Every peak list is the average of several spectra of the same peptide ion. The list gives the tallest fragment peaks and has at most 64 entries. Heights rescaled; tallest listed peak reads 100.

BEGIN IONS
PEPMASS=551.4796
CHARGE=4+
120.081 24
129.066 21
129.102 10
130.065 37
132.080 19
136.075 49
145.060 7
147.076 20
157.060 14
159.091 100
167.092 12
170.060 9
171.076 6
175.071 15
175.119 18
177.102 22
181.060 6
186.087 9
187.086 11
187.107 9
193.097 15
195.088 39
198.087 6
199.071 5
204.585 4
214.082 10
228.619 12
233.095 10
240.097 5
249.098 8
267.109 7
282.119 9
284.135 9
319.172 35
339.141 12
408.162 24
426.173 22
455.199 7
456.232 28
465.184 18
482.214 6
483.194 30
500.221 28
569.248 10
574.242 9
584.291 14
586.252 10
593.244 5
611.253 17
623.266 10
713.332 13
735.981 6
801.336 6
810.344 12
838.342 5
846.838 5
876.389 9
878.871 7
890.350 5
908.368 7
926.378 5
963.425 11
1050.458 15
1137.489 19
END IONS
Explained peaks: Y immonium = 136.075, y3 = 319.172, y4 = 456.232, y10 = 1137.489, y1 = 175.119, b10++ = 465.184, y9 = 1050.458, y5 = 584.291, y6 = 713.332, y16++ = 810.344, internal HGSG = 339.141, y4++ = 228.619, y8 = 963.425, y10++ = 569.248, y17+++ = 586.252, internal HGS = 282.119, y5-NH3++ = 284.135, y7 = 876.389, y17++ = 878.871, y8++ = 482.214
Peptide candidates:
- GC[Carbamidomethyl]TQHGSGSGHSSSYEQHGSR [firm, 99%]
PTMs: carbamidomethylation on C2; Monoisotopic mass: 2201.8893 Da; Bond coverage: 12 of 20; From protein: Hornerin (HRNR, Q86YZ3); Residues: 1413-1433; Species: Homo sapiens

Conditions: This one is from Homo sapiens. MS2 fragmentation method: HCD.